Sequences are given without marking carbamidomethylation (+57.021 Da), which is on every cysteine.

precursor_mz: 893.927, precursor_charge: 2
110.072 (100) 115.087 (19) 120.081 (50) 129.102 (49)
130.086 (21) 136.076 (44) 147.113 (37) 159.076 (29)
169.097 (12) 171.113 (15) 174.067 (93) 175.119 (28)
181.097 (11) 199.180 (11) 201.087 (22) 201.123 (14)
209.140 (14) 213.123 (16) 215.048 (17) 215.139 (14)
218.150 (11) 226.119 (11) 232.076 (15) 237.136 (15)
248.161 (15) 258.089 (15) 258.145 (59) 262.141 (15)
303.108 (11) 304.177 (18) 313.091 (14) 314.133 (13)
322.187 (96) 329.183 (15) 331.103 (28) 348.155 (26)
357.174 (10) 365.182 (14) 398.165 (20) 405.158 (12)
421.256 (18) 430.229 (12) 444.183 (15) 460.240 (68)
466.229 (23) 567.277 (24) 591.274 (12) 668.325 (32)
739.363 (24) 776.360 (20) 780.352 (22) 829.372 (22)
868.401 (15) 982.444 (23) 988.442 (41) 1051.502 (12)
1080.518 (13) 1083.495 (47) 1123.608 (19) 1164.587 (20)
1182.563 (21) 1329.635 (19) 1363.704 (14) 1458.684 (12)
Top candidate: TGVAEFVTNEATTTW(diox)K, probability 0.90
Molecular formula: C78H119N19O29
Calculated monoisotopic mass: 1785.8421 Da
Matched intensity: 35%
Bonds covered: 14 of 15
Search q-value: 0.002
Observed mass: 1785.839 Da
Residues the ladder does not order: T1-G2
What each peak is: 147.113 = y1, 365.182 = y2, 466.229 = y3, 567.277 = y4, 668.325 = y5, 739.363 = y6, 868.401 = y7, 982.444 = y8, 1083.495 = y9, 1182.563 = y10, 1329.635 = y11, 1458.684 = y12, 159.076 = b2, 258.145 = b3, 329.183 = b4, 129.102 = y1-H2O, 130.086 = y1-NH3, 348.155 = y2-NH3, 357.174 = internal GVAE, 120.081 = immonium F

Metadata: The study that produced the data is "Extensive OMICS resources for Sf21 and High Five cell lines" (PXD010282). Species listed for the study: Spodoptera frugiperda and Trichoplusia ni. Conditions of this sample: strain: Sf21; material: cells; extract: tryptic peptides, high pH reversed-phase prefractionated; method: MaxQuant Andromeda peak list, HCD FTMS. Proteins were cut into peptides with trypsin. Fragment peaks have been charge-reduced to 1+ wherever their charge could be determined.